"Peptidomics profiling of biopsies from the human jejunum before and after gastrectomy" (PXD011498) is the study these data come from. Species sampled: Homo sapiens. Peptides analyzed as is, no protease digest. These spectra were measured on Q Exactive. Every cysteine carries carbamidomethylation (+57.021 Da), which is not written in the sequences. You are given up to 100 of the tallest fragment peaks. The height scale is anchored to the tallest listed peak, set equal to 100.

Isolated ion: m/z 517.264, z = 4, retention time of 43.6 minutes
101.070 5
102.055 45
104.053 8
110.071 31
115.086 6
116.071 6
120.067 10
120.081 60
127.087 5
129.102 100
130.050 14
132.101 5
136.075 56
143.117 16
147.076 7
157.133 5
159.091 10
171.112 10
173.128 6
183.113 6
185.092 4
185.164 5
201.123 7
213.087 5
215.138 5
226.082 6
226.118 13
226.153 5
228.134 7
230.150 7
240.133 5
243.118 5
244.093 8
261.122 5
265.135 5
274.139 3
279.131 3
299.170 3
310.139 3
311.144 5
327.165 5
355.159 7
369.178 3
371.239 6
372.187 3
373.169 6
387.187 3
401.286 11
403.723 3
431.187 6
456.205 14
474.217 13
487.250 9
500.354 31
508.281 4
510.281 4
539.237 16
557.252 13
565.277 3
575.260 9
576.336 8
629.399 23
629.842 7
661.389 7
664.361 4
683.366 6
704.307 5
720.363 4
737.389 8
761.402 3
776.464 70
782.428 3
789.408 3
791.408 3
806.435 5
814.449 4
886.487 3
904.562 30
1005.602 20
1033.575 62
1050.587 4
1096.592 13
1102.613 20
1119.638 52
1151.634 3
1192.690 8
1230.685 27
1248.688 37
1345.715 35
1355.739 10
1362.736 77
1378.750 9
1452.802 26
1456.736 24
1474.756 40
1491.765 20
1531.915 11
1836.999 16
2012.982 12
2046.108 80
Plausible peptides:
#1 DKETTENENTKFEVRLL | 99%
Modified residues: none; Elemental formula: C88H144N24O33; Explained intensity: 48%; Taxon: Homo sapiens; Measured neutral mass: 2065.027 Da; Order not fixed by the main ion series: D1-E3, R15-L16
Identified fragments:
  1362.736 y11
  776.464 y6
  120.081 F immonium
  1119.638 y9
  102.055 E immonium
  1474.756 y12-NH3
  1248.688 y10
  1345.715 y11-NH3
  500.354 y4
  904.562 y7
  1230.685 y10-H2O
  629.399 y5
  1491.765 y12
  1102.613 y9-NH3
  1005.602 y8
  456.205 b4-H2O
  474.217 b4
  226.118 b2-H2O
  557.252 b5-H2O
  401.286 y3
  575.260 b5
  244.093 int(EN)
  737.389 y12-H2O++
  230.150 int(TK)
  355.159 b3-H2O
  373.169 b3
  226.082 int(EN-H2O)
  132.101 y1
  704.307 b6
  279.131 b5-H2O++